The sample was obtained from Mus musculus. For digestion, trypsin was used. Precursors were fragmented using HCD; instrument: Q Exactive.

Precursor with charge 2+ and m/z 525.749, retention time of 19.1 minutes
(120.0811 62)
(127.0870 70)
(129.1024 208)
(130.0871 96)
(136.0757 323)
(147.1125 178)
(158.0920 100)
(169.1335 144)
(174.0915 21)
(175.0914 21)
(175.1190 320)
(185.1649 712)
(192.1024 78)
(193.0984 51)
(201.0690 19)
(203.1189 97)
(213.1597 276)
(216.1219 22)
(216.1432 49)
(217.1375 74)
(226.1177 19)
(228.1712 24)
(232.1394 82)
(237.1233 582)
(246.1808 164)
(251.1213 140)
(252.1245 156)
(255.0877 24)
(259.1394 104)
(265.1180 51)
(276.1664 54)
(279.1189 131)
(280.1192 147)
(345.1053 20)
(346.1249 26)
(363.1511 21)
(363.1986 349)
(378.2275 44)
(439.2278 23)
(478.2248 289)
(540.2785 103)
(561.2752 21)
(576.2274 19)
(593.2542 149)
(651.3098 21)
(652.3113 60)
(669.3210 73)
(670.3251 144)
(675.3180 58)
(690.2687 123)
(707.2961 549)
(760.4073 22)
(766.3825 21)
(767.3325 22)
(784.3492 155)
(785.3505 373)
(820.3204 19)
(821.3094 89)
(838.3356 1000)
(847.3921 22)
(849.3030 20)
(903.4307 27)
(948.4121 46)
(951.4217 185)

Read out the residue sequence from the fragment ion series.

With m/z 525.749 and charge 2+, the precursor has a neutral mass of 1049.483 Da.

With water plus a proton (19.018) as the starting point, the y ladder from the C-terminus reads:
y1 175.1190: +156.1012 = R
y2 276.1664: +101.0474 = T
y3 363.1986: +87.0322 = S
y4 478.2248: +115.0262 = D
y5 593.2542: +115.0294 = D
y6 707.2961: +114.0419 = N
y7 838.3356: +131.0395 = M
y8 951.4217: +113.0861 = L/I
Last y ion to MH+: 99.07 = V

This spectrum was matched to VLMNDDSTR, which has a computed mass of 1049.481 Da. The steps do not tell L from I, so the letters chosen there are not shown by the ladders.

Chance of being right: 0.99
Peak labels:
y1-NH3	158.0920
y1	175.1190
a2	185.1649
b2	213.1597
y2-NH3	259.1394
y2	276.1664
internal NDD	345.1053
y3	363.1986
y4	478.2248
y5-NH3	576.2274
y5	593.2542
y6-NH3	690.2687
y6	707.2961
y7-H2O	820.3204
y7-NH3	821.3094
y7	838.3356
y8	951.4217